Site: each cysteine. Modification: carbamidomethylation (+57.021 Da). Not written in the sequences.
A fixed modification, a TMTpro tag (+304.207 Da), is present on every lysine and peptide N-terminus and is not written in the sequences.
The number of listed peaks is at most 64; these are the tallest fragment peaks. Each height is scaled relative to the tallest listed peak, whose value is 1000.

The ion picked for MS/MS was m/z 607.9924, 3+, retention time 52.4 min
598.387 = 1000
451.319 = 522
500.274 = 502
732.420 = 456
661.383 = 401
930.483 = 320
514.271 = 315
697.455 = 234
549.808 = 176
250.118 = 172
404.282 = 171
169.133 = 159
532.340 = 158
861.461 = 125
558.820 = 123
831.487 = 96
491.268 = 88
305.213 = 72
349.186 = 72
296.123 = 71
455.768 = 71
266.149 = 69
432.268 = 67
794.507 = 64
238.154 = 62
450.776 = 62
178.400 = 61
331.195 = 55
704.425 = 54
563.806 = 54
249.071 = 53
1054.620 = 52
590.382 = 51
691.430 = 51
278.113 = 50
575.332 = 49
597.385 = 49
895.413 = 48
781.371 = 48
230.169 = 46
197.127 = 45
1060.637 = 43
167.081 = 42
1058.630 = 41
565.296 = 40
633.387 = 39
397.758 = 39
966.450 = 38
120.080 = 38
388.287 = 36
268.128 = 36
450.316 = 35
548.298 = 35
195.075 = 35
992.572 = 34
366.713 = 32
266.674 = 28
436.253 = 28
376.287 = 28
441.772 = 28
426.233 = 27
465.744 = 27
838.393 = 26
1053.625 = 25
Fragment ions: 451.319 = y(1) +K | 598.387 = y(2) +F | 697.455 = y(3) +V | 794.507 = y(4) +P | 397.758 = y(4)(2+) | 404.282 = b(1) +V | 532.340 = b(2) +Q | 661.383 = b(3) +E | 732.420 = b(4) +A | 861.461 = b(5) +E | 432.268 = y(5)-98(2+) | 992.572 = y(6)-98 | 930.483 = b(6)-98 | 376.287 = a(1) | 633.387 = a(3) | 704.425 = a(4) | 575.332 = prec-98(3+) | 169.133 = int. PV-28 | 197.127 = int. PV | 120.080 = Imm-F | 305.213 = intact tag
Candidates, best first: {"VQEAES(+79.97)PVFK": "99%"}
Explained intensity: 57%
Cleavages seen: 9 of 9
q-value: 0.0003
Order not fixed by the main ion series: none

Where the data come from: The sample is from Homo sapiens. Experimental condition: extract: phosphopeptide enrichment (Fe-NTA). Cleavage enzyme: trypsin. Acquisition: HCD on Orbitrap Fusion Lumos.